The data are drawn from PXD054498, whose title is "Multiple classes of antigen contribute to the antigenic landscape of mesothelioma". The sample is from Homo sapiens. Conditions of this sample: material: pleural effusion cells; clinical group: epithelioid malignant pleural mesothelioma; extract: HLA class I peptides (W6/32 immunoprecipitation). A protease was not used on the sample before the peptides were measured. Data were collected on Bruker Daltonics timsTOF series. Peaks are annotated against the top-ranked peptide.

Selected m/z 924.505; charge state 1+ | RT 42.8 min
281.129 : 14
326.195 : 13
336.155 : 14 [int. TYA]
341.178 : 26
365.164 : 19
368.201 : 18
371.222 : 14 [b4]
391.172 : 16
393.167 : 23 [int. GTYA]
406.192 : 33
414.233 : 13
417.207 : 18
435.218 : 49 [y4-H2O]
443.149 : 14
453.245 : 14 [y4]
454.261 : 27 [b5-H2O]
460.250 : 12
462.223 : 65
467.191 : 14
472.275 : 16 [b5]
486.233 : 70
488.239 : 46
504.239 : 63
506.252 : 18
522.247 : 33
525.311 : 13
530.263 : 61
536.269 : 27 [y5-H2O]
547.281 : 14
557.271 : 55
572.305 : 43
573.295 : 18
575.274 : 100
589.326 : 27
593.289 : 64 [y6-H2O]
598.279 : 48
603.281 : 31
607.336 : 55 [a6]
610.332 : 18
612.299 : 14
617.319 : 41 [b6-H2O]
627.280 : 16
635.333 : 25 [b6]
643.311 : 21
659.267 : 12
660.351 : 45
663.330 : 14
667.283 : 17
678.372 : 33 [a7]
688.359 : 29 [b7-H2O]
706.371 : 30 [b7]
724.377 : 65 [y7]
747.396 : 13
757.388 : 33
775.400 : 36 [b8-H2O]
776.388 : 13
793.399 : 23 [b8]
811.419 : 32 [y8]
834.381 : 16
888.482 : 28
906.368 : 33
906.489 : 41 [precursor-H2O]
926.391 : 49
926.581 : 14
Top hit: LSLGTYASL
P(correct): 99%
Monoisotopic mass: 923.4964 Da | Explained intensity: 34% | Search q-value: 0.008 | Protein's organism: Homo sapiens | Order not shown by the fragments: L3-G4